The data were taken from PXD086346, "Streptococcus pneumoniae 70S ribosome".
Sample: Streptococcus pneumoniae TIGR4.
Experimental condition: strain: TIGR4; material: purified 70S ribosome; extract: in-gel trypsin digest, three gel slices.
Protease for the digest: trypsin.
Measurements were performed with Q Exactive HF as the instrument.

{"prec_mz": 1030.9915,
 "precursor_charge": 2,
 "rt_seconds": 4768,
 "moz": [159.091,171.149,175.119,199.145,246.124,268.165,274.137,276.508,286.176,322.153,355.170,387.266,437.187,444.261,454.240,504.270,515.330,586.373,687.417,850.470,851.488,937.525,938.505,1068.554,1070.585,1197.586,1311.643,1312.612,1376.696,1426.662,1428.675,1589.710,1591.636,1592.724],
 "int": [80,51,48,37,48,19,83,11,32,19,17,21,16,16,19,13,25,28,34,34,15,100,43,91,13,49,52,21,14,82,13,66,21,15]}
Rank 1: VVSWYDNEMSYTAQLVR
Estimated probability: 99%
Mods: none; Elemental formula: C92H137N23O29S; Cleavages seen: 14 of 16; Residues the ladder does not order: L15-V16
Annotated peaks:
y1 175.119
y3 387.266
y4 515.330
y5 586.373
y6 687.417
y7 850.470
y8 937.525
y9 1068.554
y10 1197.586
y11 1311.643
y12 1426.662
y13 1589.710
b2 199.145
b3 286.176
b3-H2O 268.165
b4-H2O 454.240
a2 171.149
imm W 159.091